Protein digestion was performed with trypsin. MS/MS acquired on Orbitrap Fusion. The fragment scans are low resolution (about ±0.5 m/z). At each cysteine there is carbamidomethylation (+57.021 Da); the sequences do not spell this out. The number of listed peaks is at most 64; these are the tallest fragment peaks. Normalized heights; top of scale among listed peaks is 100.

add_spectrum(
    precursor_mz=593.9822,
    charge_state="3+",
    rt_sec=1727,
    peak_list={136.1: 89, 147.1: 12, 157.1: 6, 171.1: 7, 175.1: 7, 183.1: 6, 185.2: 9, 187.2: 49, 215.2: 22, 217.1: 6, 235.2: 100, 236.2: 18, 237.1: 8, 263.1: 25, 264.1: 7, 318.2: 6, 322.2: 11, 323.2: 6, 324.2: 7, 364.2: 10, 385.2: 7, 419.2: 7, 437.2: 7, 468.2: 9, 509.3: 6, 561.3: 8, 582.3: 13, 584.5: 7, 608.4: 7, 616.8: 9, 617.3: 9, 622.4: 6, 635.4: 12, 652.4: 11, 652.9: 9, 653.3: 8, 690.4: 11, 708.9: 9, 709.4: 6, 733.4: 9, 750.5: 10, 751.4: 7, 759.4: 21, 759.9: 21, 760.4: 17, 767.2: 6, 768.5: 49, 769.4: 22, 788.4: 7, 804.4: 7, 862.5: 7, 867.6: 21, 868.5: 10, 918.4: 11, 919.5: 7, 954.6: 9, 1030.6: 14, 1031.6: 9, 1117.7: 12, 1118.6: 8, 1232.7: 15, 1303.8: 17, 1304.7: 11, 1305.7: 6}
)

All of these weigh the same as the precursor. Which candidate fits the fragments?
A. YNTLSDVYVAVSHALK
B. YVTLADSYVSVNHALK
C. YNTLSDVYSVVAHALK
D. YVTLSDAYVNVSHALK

Option B.

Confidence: 99%
Assignments: y1 147.1, y4 468.2, y5 582.3, y7 768.5, y8 867.6, y9 1030.6, y10 1117.7, y11 1232.7, y11^2+ 616.8, y12 1303.8, y12^2+ 652.4, y13^2+ 708.9, y14^2+ 759.4, b2 263.1, b3 364.2, a2 235.2, a6 635.4, imm(Y) 136.1, y7 iso1 769.4, y8 iso1 868.5, y9 iso1 1031.6, y10 iso1 1118.6, y12 iso1 1304.7